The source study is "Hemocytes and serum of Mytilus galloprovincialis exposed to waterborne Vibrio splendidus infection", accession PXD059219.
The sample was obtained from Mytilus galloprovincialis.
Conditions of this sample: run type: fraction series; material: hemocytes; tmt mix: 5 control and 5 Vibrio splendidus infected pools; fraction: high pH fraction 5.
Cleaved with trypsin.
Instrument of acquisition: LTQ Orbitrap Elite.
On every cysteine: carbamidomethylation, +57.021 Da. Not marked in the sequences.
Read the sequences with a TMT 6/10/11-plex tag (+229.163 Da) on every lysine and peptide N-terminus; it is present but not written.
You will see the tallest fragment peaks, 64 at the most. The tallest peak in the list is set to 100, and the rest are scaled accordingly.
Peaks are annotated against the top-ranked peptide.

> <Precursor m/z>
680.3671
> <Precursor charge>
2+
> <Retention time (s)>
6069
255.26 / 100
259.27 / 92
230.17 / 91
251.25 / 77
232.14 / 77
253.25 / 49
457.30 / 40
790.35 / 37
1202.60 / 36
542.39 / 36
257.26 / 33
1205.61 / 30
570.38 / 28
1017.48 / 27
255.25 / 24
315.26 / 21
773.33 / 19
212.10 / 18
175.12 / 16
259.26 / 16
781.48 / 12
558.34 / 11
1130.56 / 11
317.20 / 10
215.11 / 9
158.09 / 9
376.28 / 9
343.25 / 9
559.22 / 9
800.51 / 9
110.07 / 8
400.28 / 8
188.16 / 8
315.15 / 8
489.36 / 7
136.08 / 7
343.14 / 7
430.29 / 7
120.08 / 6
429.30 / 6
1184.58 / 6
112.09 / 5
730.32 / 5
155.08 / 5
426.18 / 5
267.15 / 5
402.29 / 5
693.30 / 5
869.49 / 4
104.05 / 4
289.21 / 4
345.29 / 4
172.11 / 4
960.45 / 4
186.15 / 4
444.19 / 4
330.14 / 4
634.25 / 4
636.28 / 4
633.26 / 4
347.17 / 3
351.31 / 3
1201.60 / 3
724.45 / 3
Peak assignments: 175.12 y1 +R | 232.14 y2 +G | 347.17 y3 +D | 636.28 y6 +GMT | 693.30 y7 +G | 790.35 y8 +P | 960.45 y10 +GI | 1017.48 y11 +G | 343.25 b1 +I | 400.28 b2 +G | 457.30 b3 +G | 570.38 b4 +I | 724.45 b6 +PG | 781.48 b7 +G | 158.09 y1-NH3 | 215.11 y2-NH3 | 330.14 y3-NH3 | 773.33 y8-NH3 | 315.26 a1 | 429.30 a3 | 542.39 a4 | 212.10 PGG internal | 343.14 PGGM internal | 444.19 PGGMT internal | 559.22 PGGMTD internal | 104.05 imm. M | 112.09 imm. R-NH3 | 230.17 whole tag
Match: IGGIPGGMTDGR
Match confidence: high, 99%
Close rivals: none in contention
Formula: C54[13C]4H99N16[15N]O18S | Calculated monoisotopic mass: 1358.7179 Da | Precursor error: +1.3 ppm | Share of listed intensity explained: 45% | Observed mass: 1358.720 Da